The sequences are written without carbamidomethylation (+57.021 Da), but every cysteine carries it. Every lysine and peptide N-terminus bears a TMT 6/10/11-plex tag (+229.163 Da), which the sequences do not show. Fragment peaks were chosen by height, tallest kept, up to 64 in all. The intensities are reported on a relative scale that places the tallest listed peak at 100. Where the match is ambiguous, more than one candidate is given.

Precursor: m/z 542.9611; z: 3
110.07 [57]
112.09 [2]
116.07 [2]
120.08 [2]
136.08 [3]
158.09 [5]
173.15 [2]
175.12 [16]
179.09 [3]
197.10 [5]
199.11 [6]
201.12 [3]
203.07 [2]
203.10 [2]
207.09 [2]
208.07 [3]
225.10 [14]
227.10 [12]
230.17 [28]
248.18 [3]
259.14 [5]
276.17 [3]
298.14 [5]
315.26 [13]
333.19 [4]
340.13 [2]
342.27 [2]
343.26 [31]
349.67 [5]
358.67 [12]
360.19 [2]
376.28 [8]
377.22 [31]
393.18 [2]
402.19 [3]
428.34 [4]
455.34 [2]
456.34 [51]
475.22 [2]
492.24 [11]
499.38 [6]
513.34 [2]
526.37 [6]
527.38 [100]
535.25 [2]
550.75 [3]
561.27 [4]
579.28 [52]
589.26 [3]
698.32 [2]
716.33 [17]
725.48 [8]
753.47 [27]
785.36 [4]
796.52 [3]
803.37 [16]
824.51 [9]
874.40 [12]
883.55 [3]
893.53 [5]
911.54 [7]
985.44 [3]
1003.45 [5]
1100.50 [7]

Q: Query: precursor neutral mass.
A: 1625.861 Da, calculated as (m/z − 1.00728) × 3.

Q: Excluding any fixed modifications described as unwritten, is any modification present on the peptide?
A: Yes, deamidation on N10.

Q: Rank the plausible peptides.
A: ILAPEASHSN[+0.9840]TTR
Probability correct: 0.99

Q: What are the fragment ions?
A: imm H at 110.07; imm R-NH3 at 112.09; y1-NH3 at 158.09; y1 at 175.12; int(SH-CO) at 197.10; int(PE-CO) at 199.11; int(SN[+0.9840]) at 203.07; int(TT) at 203.10; int(SH-H2O) at 207.09; int(SH) at 225.10; int(PE) at 227.10; whole tag at 230.17; y2-NH3 at 259.14; y2 at 276.17; int(APE) at 298.14; a1 at 315.26; int(HSN[+0.9840]) at 340.13; b1 at 343.26; y6-H2O++ at 349.67; y6++ at 358.67; y3-NH3 at 360.19; y3 at 377.22; y7-H2O++ at 393.18; y7++ at 402.19; a2 at 428.34; b2 at 456.34; y4-NH3 at 475.22; y4 at 492.24; a3 at 499.38; b3 at 527.38; y10++ at 550.75; y5-H2O at 561.27; y5 at 579.28; y6-H2O at 698.32; y6 at 716.33; a5 at 725.48; b5 at 753.47; y7-H2O at 785.36; a6 at 796.52; y7 at 803.37; b6 at 824.51; y8 at 874.40; a7 at 883.55; b7-H2O at 893.53; b7 at 911.54; y9-H2O at 985.44; y9 at 1003.45; y10 at 1100.50

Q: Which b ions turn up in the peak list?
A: b1, b2, b3, b5, b6 and b7.

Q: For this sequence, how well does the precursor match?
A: By calculation the m/z is 542.9598, which means an error of +2.4 ppm.